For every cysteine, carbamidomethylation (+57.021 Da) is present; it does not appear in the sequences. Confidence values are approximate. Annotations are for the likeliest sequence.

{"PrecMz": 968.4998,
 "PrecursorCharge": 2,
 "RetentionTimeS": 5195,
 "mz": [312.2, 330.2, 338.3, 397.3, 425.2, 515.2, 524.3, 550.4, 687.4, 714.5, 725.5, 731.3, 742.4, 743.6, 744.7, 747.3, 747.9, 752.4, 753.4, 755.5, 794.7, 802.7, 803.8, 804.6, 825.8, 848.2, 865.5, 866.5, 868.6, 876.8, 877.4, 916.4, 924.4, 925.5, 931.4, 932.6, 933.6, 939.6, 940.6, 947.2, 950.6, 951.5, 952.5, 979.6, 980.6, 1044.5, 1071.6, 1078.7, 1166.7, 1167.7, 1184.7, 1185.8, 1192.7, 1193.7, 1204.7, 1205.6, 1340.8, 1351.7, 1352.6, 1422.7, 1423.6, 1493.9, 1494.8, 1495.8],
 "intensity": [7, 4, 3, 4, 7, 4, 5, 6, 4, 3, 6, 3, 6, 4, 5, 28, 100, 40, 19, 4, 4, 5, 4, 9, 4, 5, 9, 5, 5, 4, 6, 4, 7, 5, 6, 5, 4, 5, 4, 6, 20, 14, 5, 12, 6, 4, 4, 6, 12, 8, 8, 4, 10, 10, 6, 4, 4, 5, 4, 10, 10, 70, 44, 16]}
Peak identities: 312.2: b3-H2O+; 330.2: b3+; 338.3: y2+; 747.3: y13++; 752.4: y6+; 753.4: y6+ isotope; 865.5: y7+; 866.5: y7+ isotope; 939.6: b9-H2O+; 979.6: y8+; 980.6: y8+ isotope; 1071.6: b10+; 1078.7: y9+; 1166.7: b11-H2O+; 1184.7: b11+; 1185.8: b11+ isotope; 1192.7: y10+; 1493.9: y13+; 1494.8: y13+ isotope
Rank 1: LESIPGFNVNLPTSEYR
Posterior probability: 99%
Competing matches: none
Elemental formula: C87H134N22O28
Theoretical neutral mass: 1934.9738 Da
Precursor mass error: +5.8 ppm
Matched intensity: 45%
Backbone bonds with an ion: 8 of 16
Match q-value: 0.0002
Protein: thymidine phosphorylase (pdp, Q1D0H5)

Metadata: Sampled organism(s): Myxococcus xanthus DK 1622. The sample: strain: DK1622; material: colony cells from interaction zone; medium: CTT agar (1.5%); pairing: wild type with wild type (non-boundary); genotype: wild type. Cleavage enzyme: trypsin. The instrument was LTQ Orbitrap Velos, and the fragmentation method was CID. Fragment masses are of low resolution, good to about 0.5 m/z.